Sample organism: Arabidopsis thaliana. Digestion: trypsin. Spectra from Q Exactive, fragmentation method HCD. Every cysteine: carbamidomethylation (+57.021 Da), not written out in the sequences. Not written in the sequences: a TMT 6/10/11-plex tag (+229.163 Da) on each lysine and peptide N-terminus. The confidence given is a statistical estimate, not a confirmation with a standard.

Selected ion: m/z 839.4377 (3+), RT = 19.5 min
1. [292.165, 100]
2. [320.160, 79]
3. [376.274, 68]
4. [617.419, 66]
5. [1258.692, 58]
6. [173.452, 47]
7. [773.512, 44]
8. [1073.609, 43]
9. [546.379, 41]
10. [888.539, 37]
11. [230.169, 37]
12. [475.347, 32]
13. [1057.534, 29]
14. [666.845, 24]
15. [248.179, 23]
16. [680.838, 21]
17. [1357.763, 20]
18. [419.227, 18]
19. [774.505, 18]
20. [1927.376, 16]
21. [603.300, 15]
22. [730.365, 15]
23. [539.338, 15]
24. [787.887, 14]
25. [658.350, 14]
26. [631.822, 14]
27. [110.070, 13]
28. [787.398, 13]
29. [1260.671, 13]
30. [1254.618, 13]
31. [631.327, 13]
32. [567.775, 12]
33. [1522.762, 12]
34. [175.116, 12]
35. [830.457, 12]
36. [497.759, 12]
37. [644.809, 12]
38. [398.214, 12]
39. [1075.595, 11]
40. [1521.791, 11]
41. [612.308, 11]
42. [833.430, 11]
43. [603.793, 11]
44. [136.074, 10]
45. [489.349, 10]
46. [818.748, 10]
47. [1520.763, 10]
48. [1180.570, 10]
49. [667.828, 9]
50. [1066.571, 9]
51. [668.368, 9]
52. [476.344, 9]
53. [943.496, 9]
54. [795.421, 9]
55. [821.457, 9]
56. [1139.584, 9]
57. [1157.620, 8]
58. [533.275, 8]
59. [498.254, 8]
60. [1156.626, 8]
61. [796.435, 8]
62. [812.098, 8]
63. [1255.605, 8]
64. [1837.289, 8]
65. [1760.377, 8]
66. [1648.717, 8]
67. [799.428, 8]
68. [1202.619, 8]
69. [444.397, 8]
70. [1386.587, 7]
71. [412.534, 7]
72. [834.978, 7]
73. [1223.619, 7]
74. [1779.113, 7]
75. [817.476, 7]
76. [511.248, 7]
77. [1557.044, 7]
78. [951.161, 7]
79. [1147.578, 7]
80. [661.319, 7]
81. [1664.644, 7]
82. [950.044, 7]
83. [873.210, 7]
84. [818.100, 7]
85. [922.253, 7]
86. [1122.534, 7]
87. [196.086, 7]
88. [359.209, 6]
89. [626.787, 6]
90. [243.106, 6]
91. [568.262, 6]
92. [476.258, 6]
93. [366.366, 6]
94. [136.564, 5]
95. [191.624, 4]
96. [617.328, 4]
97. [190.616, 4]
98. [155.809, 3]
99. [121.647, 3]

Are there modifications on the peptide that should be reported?
None to report.

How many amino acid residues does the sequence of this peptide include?
The peptide has 18 residues.

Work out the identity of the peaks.
376.274 y1 +K
539.338 y2 +Y
668.368 y3 +E
796.435 y4 +Q
943.496 y5 +F
1057.534 y6 +N
1156.626 y7 +V
1522.762 y11
359.209 b1 +E
658.350 b4 +AVE
795.421 b5 +H
398.214 b5^2+
497.759 b7^2+ +AQ
533.275 b8^2+ +A
1223.619 b10 +TG
612.308 b10^2+
680.838 b11^2+ +H
730.365 b12^2+ +V
787.398 b13^2+ +N
1139.584 y7-NH3
666.845 y9-H2O^2+
603.300 b10-H2O^2+
603.793 b10-NH3^2+
833.430 precursor-H2O^3+
110.070 immonium H
136.074 immonium Y
230.169 cleaved tag
1157.620 y7 13C

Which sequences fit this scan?
EAVEHAQATGHVNFQEYK
Conf.: 99%

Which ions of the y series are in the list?
y1, y2, y3, y4, y5, y6, y7 and y11.